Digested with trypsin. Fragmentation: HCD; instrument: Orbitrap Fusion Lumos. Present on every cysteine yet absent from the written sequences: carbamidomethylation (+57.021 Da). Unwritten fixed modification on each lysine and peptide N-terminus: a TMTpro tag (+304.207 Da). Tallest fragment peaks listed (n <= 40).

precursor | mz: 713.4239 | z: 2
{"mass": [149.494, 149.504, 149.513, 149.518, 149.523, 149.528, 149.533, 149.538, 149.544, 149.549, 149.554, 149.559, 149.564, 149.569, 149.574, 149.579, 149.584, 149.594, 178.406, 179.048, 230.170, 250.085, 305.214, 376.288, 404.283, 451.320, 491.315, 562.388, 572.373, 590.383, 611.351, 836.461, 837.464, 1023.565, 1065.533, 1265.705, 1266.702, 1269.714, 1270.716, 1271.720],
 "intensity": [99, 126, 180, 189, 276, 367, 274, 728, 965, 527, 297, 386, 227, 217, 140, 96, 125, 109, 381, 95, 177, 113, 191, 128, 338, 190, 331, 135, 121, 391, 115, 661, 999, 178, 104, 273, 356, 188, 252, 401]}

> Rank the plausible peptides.
VSVPQCK - high, 98%

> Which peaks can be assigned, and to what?
y(1) (451.320) | y(2) (611.351) | y(4) (836.461) | b(1) (404.283) | b(2) (491.315) | b(3) (590.383) | b(3)-H2O (572.373) | a(1) (376.288) | a(3) (562.388) | whole tag (305.214)